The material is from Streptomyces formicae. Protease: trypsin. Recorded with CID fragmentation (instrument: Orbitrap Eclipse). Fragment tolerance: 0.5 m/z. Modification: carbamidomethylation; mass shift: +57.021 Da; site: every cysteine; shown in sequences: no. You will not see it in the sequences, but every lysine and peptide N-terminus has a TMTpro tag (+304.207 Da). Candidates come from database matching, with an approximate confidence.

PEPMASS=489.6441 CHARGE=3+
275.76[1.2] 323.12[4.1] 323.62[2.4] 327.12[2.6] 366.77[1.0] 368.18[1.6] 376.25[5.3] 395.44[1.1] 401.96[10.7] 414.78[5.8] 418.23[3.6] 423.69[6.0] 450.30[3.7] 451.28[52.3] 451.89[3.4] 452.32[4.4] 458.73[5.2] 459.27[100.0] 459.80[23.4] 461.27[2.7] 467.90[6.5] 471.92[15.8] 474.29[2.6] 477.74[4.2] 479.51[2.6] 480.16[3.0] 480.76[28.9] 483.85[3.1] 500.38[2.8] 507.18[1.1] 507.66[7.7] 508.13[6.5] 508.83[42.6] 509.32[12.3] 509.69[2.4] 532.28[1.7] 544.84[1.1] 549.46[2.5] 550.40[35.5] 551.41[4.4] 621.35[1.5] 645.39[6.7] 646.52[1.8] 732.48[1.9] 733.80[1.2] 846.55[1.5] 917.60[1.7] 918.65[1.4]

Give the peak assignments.
b6 2+ 459.27
y1 451.28
b7 2+ 508.83
y2 550.40
b3 645.39
b5 2+ 423.69
y2 isotope 551.41
b4 732.48
b3 isotope 646.52

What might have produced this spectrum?
NLLSNAVK
P(correct): 0.99
Other possibilities: nothing close